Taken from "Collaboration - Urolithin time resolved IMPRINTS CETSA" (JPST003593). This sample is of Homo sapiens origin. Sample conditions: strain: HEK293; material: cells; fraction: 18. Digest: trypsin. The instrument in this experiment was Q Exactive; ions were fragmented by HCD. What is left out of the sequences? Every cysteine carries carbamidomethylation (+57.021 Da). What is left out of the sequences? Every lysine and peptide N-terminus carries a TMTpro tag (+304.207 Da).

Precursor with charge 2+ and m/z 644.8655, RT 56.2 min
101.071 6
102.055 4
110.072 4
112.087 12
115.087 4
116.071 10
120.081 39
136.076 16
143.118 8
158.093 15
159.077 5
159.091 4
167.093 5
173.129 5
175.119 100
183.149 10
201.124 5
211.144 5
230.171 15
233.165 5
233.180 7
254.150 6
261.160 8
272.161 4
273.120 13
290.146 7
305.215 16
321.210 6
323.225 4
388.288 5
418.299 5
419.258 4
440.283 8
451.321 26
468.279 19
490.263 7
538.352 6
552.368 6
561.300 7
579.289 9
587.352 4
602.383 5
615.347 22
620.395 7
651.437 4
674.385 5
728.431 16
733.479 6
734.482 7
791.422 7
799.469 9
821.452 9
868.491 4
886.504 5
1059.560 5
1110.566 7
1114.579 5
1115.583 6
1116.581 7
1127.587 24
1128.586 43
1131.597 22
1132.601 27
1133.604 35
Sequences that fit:
  YFLASLDR, probability 0.99
Molecular formula: C54[13C]7H94N12[15N]2O16; Theoretical neutral mass: 1287.7148 Da; Share of listed intensity explained: 50%; Backbone bonds with an ion: 7 of 7; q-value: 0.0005; Protein: RNA polymerase-associated protein CTR9 homolog (CTR9, Q6PD62); Taxon: Homo sapiens; Residues the ladder does not order: none
Assignments: 112.087 = imm(R-NH3), 120.081 = imm(F), 136.076 = imm(Y), 158.093 = y1-NH3+, 159.077 = int(AS), 173.129 = int(SL-CO), 175.119 = y1+, 201.124 = int(SL), 233.165 = int(FL-CO), 254.150 = int(LAS-H2O), 261.160 = int(FL), 272.161 = int(LAS), 273.120 = y2-NH3+, 290.146 = y2+, 305.215 = intact tag, 440.283 = a1+, 468.279 = b1+, 490.263 = y4+, 561.300 = y5+, 587.352 = a2+, 615.347 = b2+, 674.385 = y6+, 728.431 = b3+, 799.469 = b4+, 821.452 = y7+, 868.491 = b5-H2O+, 886.504 = b5+